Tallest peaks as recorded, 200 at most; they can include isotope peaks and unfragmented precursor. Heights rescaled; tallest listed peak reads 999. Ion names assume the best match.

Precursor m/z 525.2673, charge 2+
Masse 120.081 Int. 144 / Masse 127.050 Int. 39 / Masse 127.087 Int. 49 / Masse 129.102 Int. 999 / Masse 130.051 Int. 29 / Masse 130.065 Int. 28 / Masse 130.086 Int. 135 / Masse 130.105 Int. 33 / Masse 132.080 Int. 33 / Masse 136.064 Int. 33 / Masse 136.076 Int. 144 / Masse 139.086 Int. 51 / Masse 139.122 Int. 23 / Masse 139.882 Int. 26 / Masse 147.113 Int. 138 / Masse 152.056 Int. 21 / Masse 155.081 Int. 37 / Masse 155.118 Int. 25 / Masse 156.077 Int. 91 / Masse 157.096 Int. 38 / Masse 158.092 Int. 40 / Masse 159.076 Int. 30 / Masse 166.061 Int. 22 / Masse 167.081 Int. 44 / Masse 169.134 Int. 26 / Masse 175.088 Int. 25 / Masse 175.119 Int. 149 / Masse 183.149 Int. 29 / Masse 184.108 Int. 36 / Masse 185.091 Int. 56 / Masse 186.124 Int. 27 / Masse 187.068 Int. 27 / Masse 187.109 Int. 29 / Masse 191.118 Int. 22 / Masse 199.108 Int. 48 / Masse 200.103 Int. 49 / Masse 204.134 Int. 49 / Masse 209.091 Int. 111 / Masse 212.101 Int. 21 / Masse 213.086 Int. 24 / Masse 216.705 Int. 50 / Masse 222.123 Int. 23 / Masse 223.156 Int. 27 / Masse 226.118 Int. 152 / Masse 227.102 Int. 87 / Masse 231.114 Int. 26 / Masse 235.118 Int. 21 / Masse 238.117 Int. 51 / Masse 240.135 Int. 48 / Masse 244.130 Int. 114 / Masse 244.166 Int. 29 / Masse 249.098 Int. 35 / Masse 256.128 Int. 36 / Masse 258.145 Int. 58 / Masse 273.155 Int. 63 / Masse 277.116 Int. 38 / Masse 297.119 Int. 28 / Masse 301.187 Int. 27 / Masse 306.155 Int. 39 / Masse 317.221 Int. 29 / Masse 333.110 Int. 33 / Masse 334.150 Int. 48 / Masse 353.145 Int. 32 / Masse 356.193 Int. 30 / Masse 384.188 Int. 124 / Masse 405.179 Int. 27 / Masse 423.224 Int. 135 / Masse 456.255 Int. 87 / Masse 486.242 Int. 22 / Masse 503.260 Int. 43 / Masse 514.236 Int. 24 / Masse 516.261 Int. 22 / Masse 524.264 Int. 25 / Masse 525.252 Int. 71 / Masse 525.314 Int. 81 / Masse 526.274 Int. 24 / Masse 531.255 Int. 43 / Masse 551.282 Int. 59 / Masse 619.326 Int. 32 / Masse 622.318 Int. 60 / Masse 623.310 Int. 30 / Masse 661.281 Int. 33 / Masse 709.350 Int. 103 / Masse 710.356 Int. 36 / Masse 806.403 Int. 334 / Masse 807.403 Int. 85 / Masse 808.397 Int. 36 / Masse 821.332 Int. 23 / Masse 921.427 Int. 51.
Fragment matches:
147.113	y_1 +K
423.224	y_3 +FE
551.282	y_4 +Q
622.318	y_5 +A
709.350	y_6 +S
806.403	y_7 +P
921.427	y_8 +D
244.130	b_2 +KD
129.102	y_1-H2O
130.086	y_1-NH3
258.145	y_2-H2O
226.118	b_2-H2O
227.102	b_2-NH3
516.261	parent-H2O 2+
238.117	internal-PSA-H2O
256.128	internal-PSA
384.188	internal-PSAQ
405.179	internal-QFE
531.255	internal-PSAQF
120.081	immonium F
710.356	y_6 isotope
807.403	y_7 isotope
First choice: KDPSAQFEK
Reliability: high
Not ruled out: n/a
Modifications: none; Calculated monoisotopic mass: 1048.5189 Da; Matched intensity: 52%; Bonds covered: 7 of 8; Neutral mass: 1048.520 Da; Order taken from the database: F7-E8

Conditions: Trypsin shaving of the conidial surface of four Aspergillus species (A. fumigatus, A. fischeri, A. oerlinghausenensis, A. lentulus) in resting and swollen (4 h germinated) conidia. The aim is to find surface proteins unique to A. fumigatus. Three biological replicates per species. Enzyme used for proteolysis: trypsin. Acquisition was done on Q Exactive HF.